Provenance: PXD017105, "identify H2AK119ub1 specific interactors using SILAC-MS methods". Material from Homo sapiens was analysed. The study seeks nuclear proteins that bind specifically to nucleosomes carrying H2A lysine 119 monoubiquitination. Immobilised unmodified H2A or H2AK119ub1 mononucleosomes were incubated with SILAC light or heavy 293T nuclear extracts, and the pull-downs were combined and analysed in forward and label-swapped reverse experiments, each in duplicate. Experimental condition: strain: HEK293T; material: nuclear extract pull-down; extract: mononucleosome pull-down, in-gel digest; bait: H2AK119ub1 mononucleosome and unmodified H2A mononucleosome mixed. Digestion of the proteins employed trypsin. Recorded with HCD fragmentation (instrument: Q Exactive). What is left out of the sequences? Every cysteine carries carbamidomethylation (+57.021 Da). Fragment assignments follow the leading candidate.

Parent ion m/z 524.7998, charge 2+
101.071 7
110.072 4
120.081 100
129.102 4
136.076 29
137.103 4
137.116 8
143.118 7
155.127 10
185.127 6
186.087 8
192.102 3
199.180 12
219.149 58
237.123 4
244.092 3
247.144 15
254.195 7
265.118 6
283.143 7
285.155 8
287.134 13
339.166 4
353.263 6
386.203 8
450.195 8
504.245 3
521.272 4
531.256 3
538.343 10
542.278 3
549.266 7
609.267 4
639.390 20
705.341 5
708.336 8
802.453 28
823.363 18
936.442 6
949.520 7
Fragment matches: y1 155.127, y2 254.195, y3 353.263, y5 538.343, y6 639.390, y7 802.453, y8 949.520, b2 247.144, y1-H2O 137.116, a2 219.149, internal-GQ 186.087, internal-YT-CO 237.123, internal-YT 265.118, internal-GQV 285.155, internal-TGQ 287.134, internal-TGQV 386.203, internal-YTGQ 450.195, immonium Q 101.071, immonium F 120.081, immonium Y 136.076
Top hit: VFYTGQVVK(+8) [99%]
PTMs: a heavy SILAC label on K9
Precursor error: +0.6 ppm
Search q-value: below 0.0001
Protein match: Protein RRP5 homolog (PDCD11, Q14690)
Protein positions: 585-593